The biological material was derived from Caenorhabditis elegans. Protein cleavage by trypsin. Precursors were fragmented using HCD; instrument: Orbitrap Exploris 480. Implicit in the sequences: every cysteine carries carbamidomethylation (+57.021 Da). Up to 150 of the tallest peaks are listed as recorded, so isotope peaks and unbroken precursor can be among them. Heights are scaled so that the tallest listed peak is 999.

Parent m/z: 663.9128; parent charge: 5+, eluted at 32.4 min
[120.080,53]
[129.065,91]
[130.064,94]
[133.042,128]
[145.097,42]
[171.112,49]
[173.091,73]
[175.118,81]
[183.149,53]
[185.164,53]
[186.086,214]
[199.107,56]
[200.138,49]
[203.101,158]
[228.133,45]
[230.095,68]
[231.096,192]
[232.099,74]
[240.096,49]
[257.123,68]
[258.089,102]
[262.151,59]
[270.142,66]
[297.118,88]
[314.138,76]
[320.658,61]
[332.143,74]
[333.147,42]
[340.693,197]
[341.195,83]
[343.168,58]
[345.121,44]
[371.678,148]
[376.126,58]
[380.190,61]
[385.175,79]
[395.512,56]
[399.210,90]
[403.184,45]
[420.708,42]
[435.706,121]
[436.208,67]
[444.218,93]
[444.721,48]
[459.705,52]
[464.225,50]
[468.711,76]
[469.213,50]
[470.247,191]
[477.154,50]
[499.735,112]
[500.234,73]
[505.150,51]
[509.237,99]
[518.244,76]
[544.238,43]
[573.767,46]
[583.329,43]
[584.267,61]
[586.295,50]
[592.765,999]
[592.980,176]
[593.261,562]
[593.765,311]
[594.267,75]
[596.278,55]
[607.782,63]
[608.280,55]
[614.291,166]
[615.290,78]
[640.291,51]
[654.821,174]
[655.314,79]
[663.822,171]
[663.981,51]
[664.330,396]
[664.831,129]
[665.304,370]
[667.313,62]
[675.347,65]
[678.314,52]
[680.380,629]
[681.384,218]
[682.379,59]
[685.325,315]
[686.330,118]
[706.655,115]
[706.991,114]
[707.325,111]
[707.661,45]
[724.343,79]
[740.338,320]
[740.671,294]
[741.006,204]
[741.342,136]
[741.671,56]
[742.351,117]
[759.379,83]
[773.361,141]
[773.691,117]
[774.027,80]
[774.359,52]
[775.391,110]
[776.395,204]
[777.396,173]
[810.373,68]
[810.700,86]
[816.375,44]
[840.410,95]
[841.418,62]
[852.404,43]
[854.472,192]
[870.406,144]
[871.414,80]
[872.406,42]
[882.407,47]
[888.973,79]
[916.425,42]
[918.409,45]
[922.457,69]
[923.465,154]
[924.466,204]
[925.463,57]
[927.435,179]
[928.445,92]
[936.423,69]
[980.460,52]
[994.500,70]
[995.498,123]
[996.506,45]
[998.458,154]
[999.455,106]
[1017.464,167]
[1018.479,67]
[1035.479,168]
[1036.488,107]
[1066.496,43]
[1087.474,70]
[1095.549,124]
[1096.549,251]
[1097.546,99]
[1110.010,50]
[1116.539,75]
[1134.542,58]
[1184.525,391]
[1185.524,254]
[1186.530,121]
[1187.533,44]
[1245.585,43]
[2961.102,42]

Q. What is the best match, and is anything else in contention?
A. TPATGWAGQQVTSGSHHLESVPCSCPIAHSR 0.99

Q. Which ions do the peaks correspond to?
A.
- y1, 175.118
- y2, 262.151
- y3, 399.210
- y4, 470.247
- y5, 583.329
- y6, 680.380
- y6^2, 340.693
- y7, 840.410
- y7^2, 420.708
- y8, 927.435
- y8^2, 464.225
- y9, 1087.474
- y9^2, 544.238
- y10, 1184.525
- y10^2, 592.765
- y10^3, 395.512
- y19^3, 706.655
- y20^2, 1110.010
- y20^3, 740.338
- y21^3, 773.361
- b2, 199.107
- b3, 270.142
- b6, 614.291
- b7, 685.325
- b9, 870.406
- b10, 998.458
- b17^2, 852.404
- b21^2, 1066.496
- b6-H2O, 596.278
- b7-H2O, 667.313
- b8-H2O, 724.343
- b10-H2O, 980.460
- a2, 171.112
- a6, 586.295
- AG internal, 129.065
- AT-CO internal, 145.097
- AT internal, 173.091
- GQ internal, 186.086
- QV-CO internal, 200.138
- QV internal, 228.133
- PC-CO internal, 230.095
- QQ internal, 257.123
- PC internal, 258.089
- PCS internal, 345.121
- HLE internal, 380.190
- PCSC internal, 505.150
- immonium C(cam), 133.042
- y6^2 iso1, 341.195
- y10^2 iso1, 593.261
- y10^2 iso2, 593.765
- y10^2 iso3, 594.267
- b6 iso1, 615.290
- y6 iso1, 681.384
- b7 iso1, 686.330
- y19^3 iso1, 706.991
- y19^3 iso2, 707.325
- y19^3 iso3, 707.661
- y20^3 iso1, 740.671
- y20^3 iso2, 741.006
- y20^3 iso3, 741.342
- y21^3 iso1, 773.691
- y21^3 iso2, 774.027
- y21^3 iso3, 774.359
- y7 iso1, 841.418
- b9 iso1, 871.414
- y8 iso1, 928.445
- b10 iso1, 999.455
- y10 iso1, 1185.524
- y10 iso2, 1186.530
- y10 iso3, 1187.533

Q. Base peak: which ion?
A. The peak at m/z 592.765 is the ion y10^2, which here means the last 10 residues (PCSCPIAHSR), charge 2+.

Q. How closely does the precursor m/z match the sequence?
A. A theoretical m/z of 663.9135 puts the error at -1.0 ppm.

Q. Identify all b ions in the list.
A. b2, b3, b6, b7, b9, b10, b17 and b21.

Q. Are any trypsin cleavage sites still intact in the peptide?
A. No missed cleavages.